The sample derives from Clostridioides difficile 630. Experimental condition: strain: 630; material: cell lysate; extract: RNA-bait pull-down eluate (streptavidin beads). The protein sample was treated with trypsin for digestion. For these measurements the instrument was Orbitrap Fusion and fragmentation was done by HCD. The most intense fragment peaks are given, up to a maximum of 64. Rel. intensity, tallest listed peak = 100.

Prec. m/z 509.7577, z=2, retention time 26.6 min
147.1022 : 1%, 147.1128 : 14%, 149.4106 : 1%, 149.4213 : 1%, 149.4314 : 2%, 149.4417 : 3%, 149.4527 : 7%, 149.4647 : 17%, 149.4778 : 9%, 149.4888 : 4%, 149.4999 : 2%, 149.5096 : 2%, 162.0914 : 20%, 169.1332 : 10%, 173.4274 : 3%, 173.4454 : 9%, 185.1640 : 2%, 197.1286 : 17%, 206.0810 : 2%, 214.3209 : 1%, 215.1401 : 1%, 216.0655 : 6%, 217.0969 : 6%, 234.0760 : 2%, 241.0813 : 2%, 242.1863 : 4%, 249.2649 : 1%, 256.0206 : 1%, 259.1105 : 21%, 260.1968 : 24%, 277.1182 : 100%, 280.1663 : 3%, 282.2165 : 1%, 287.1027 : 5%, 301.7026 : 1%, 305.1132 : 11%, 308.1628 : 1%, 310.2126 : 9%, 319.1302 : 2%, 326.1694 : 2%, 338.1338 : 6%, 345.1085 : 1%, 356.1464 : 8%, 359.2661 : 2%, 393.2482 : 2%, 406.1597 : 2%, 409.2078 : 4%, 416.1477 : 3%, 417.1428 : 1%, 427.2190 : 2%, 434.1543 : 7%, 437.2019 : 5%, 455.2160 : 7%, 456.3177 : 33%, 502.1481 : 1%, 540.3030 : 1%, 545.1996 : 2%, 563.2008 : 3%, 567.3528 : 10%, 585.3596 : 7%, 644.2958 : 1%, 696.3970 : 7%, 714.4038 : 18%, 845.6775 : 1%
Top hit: (+26)-DYEEPVIK 0.85
Modified residues: an acetaldehyde adduct on the N-terminus; Error: -1.0 ppm; Bonds covered: 6 of 7; Order not fixed by the main ion series: D1-Y2
Labelled peaks:
147.1022 : 1% unknown, 147.1128 : 14% y1, 149.4106 : 1% unknown, 149.4213 : 1% unknown, 149.4314 : 2% unknown, 149.4417 : 3% unknown, 149.4527 : 7% unknown, 149.4647 : 17% unknown, 149.4778 : 9% unknown, 149.4888 : 4% unknown, 149.4999 : 2% unknown, 149.5096 : 2% unknown, 162.0914 : 20% unknown, 169.1332 : 10% internal PV-CO, 173.4274 : 3% unknown, 173.4454 : 9% unknown, 185.1640 : 2% unknown, 197.1286 : 17% internal PV, 206.0810 : 2% unknown, 214.3209 : 1% unknown, 215.1401 : 1% unknown, 216.0655 : 6% unknown, 217.0969 : 6% unknown, 234.0760 : 2% unknown, 241.0813 : 2% unknown, 242.1863 : 4% y2-H2O, 249.2649 : 1% unknown, 256.0206 : 1% unknown, 259.1105 : 21% unknown, 260.1968 : 24% y2, 277.1182 : 100% a2, 280.1663 : 3% unknown, 282.2165 : 1% unknown, 287.1027 : 5% b2-H2O, 301.7026 : 1% unknown, 305.1132 : 11% b2, 308.1628 : 1% internal EPV-H2O, 310.2126 : 9% internal PVI, 319.1302 : 2% unknown, 326.1694 : 2% internal EPV, 338.1338 : 6% internal EEP-H2O, 345.1085 : 1% unknown, 356.1464 : 8% internal EEP, 359.2661 : 2% y3, 393.2482 : 2% unknown, 406.1597 : 2% a3, 409.2078 : 4% unknown, 416.1477 : 3% b3-H2O, 417.1428 : 1% unknown, 427.2190 : 2% unknown, 434.1543 : 7% b3, 437.2019 : 5% unknown, 455.2160 : 7% internal EEPV, 456.3177 : 33% y4, 502.1481 : 1% unknown, 540.3030 : 1% unknown, 545.1996 : 2% unknown, 563.2008 : 3% b4, 567.3528 : 10% y5-H2O, 585.3596 : 7% y5, 644.2958 : 1% unknown, 696.3970 : 7% y6-H2O, 714.4038 : 18% y6, 845.6775 : 1% unknown